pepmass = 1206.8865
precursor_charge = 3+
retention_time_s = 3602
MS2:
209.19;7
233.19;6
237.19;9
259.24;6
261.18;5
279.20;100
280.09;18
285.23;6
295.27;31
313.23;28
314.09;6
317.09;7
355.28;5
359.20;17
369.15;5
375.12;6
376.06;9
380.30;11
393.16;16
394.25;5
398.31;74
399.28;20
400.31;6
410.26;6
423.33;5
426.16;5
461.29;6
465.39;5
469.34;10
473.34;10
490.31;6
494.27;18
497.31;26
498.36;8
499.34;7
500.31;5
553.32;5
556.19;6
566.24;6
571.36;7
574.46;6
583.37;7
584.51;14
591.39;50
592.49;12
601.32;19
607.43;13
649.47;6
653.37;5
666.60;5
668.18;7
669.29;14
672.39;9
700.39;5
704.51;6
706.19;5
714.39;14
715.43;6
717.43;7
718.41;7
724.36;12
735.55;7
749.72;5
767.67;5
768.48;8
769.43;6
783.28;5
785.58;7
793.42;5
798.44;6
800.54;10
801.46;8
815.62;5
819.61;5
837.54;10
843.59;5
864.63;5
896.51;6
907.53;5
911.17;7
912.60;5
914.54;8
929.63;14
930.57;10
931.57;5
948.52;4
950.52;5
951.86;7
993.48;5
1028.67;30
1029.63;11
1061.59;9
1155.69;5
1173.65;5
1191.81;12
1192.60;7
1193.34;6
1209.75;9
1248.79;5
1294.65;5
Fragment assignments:
- y(2)+, 279.20
- b(3)+, 398.31
- y(5)+, 591.39
- b(9)+, 1028.67
- b(4)+, 497.31
- b(3)+ 13C, 399.28
- y(4)+, 494.27
- y(3)+, 393.16
- b(8)+, 929.63
- b(5)+, 584.51
- b(10)+, 1191.81
- y(5)+ 13C, 592.49
- b(3)-H2O+, 380.30
- b(9)+ 13C, 1029.63
- b(8)+ 13C, 930.57
- a(4)+, 469.34
- b(7)+, 800.54
- b(4)+ 13C, 498.36
- a(2)+, 233.19
- y(6)+, 704.51
- y(3)+ 13C, 394.25
- b(10)-H2O+, 1173.65
- b(11)+, 1248.79
Best candidate: FIHVSTDEVYGETDEDAAVGNHEASQLLPTNPY (prob. 0.90)
Modified residues: none
Chemical formula: C158H232N40O58
Theoretical neutral mass: 3617.6434 Da
Intensity explained: 45%
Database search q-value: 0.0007
Protein's organism: Arabidopsis thaliana
Peptide ends: one end was not made by the enzyme
Order not fixed by the main ion series: F1-H3, T6-D7, E12-L27, P32-Y33

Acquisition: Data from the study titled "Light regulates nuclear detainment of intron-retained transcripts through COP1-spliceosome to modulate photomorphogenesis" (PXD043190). The sample was obtained from Arabidopsis thaliana. The sample: genotype: DCS4 overexpression (Flag tag); treatment: immunoprecipitation bait DCS4 (Flag tag). Cleavage enzyme: trypsin. Fragmentation by HCD; spectra measured on Orbitrap Fusion. Fragment m/z values are accurate only to about 0.5.